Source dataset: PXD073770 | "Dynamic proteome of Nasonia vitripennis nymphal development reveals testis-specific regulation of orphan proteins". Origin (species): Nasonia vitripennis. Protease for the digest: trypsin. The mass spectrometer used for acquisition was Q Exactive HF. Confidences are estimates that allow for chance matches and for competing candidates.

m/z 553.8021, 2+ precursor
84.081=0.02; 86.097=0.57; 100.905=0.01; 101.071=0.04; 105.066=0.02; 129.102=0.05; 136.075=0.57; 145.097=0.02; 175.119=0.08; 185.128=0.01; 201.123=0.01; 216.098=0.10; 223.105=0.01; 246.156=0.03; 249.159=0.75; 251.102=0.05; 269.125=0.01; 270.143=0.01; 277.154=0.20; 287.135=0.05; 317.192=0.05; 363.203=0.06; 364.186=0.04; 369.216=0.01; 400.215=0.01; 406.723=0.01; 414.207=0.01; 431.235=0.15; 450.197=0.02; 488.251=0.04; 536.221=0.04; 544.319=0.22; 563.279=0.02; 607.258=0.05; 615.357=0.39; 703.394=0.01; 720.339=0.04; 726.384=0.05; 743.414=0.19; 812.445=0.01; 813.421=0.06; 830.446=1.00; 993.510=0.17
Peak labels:
m/z 175.119: y1+
m/z 246.156: y2+
m/z 317.192: y3+
m/z 431.235: y4+
m/z 544.319: y5+
m/z 615.357: y6+
m/z 743.414: y7+
m/z 830.446: y8+
m/z 993.510: y9+
m/z 277.154: b2+
m/z 364.186: b3+
m/z 563.279: b5+
m/z 414.207: y4-NH3+
m/z 726.384: y7-NH3+
m/z 813.421: y8-NH3+
m/z 406.723: y8-H2O++
m/z 488.251: y9-H2O++
m/z 249.159: a2+
m/z 185.128: int. AI
m/z 216.098: int. SQ
m/z 223.105: int. YS-CO
m/z 251.102: int. YS
m/z 269.125: int. SQA-H2O
m/z 287.135: int. SQA
m/z 400.215: int. SQAI
m/z 450.197: int. YSQA
m/z 86.097: imm. L/I
m/z 101.071: imm. Q
m/z 136.075: imm. Y
Peptide: IYSQAINAAR, probability 99%
Modified residues: none
Elemental formula: C48H79N15O15
Mass error: +1.5 ppm
Matched intensity: 93%
Protein match: Apolipophorins (100120378, A0A7M7G5E8)
Organism: Nasonia vitripennis
Measured neutral mass: 1105.590 Da
Order taken from the database: none